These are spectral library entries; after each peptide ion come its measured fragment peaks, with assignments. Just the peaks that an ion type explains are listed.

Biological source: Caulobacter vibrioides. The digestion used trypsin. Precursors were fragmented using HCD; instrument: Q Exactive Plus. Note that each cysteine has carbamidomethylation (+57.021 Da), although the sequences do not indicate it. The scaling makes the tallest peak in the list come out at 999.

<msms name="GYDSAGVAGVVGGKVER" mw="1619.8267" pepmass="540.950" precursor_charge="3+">
<mz_values>193.097 136.076 744.436 129.102 645.370 971.564 900.524 221.092 486.286 175.119 228.134 331.125 216.098 450.766 564.330 372.721 157.097 159.076 203.066 336.119 285.156 279.097 843.508 588.340 185.055 599.848 158.092</mz_values>
<intensity_values>999 673 365 329 303 290 272 215 167 146 129 111 99 97 95 81 78 73 71 64 44 39 39 36 33 29 28</intensity_values>
<annotation>"a2" "immonium Y" "y7" "GV-28 internal" "y6" "y10" "y9" "b2" "y10^2" "y1" "AGV internal" "DSAG internal" "SAG internal" "y9^2" "y12^2" "y7^2" "GV internal" "SA internal" "DS internal" "b3" "GVAG internal" "YD internal" "y8" "y5" "DS-18 internal" "y13^2" "y1-17"</annotation>
</msms>
Reliability: confident

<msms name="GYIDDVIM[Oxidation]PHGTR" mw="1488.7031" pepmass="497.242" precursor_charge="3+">
<mz_values>193.097 136.076 567.300 221.092 330.129 175.119 650.332 714.333 344.143 357.670 763.417 333.186 235.626</mz_values>
<intensity_values>999 895 784 264 248 243 233 217 114 91 91 72 62</intensity_values>
<annotation>"a2" "immonium Y" "y5" "b2" "DDV internal" "y1" "y6-64" "y6" "IDD internal" "y6^2" "y7-64" "y3" "y4^2"</annotation>
</msms>
Reliability: confident

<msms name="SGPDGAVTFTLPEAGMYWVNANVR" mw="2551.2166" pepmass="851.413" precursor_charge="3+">
<mz_values>858.455 672.378 573.311 1021.522 227.102 1209.580 298.139 1506.719 1046.509 1028.498 584.268 459.267 355.161 199.107 175.119 467.186 753.861 1280.619 556.277 915.423 1152.557 396.152 388.229 685.314 667.307 485.196 566.256 322.155 832.383 1409.675 1531.708 350.149 274.186 841.432 357.138 933.428 814.372 341.143 270.110 213.086</mz_values>
<intensity_values>999 940 720 615 484 371 236 236 234 228 217 201 199 179 171 169 155 150 148 136 120 109 102 97 97 58 54 51 46 45 44 43 38 38 36 34 33 31 31 27</intensity_values>
<annotation>"y7" "y6" "y5" "y8" "PE internal" "y10" "PEA internal" "y13" "b11" "b11-18" "b7" "y4" "PEAG internal" "PE-28 internal" "y1" "b6-18" "y13^2" "y11" "y5-17" "b10-18" "y9" "b5-18" "y3" "b8" "b8-18" "b6" "b7-18" "YW-28 internal" "b9" "y12" "b16" "YW internal" "y2" "y7-17" "b4" "b10" "b9-18" "PDGA internal" "GPD internal" "PD internal"</annotation>
</msms>
Reliability: confident

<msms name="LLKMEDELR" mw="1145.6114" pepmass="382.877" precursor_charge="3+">
<mz_values>86.097 792.357 84.081 460.728 288.204 175.119 661.314 199.181 242.186 417.248 452.217 643.312 112.088 227.177 104.053</mz_values>
<intensity_values>999 313 211 140 128 115 110 91 42 40 32 25 23 23 20</intensity_values>
<annotation>"immonium L/I" "y6" "immonium K-17" "y7^2" "y2" "y1" "y5" "a2" "LK internal" "y3" "y7-17^2" "y5-18" "immonium R-17" "b2" "immonium M"</annotation>
</msms>
Reliability: confident